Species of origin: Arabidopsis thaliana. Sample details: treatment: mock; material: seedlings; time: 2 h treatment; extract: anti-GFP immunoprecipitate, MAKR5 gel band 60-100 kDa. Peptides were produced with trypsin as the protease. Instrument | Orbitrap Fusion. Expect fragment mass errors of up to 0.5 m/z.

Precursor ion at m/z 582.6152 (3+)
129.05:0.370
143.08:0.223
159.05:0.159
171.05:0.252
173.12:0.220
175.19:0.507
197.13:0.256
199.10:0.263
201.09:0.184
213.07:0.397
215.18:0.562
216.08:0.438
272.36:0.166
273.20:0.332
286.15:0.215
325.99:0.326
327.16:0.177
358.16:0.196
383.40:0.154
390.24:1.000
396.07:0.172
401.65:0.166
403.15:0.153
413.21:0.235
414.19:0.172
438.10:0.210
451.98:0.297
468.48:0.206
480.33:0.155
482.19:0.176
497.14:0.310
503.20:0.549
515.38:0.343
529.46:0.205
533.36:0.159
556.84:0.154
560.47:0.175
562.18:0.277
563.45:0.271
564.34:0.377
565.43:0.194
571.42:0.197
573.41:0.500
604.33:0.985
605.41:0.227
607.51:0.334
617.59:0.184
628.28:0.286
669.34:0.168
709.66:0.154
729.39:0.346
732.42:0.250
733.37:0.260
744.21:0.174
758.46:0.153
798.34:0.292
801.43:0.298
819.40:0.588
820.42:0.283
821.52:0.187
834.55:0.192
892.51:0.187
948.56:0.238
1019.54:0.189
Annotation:
390.24 → y3
604.33 → y5
819.40 → y7
215.18 → a2
503.20 → y4
175.19 → y1
515.38 → b5
801.43 → y7-H2O
798.34 → b8
820.42 → y7 iso1
732.42 → y6
948.56 → y8
605.41 → y5 iso1
286.15 → y2-NH3
1019.54 → y9
Shortlist:
- ELTGNPDAESQTISQR - high
Modified residues: none; Calculated mass: 1744.8228 Da; Mass error: +0.6 ppm; Bonds covered: 9 of 15; Order not shown by the fragments: E1-N5, P6-D7, S14-Q15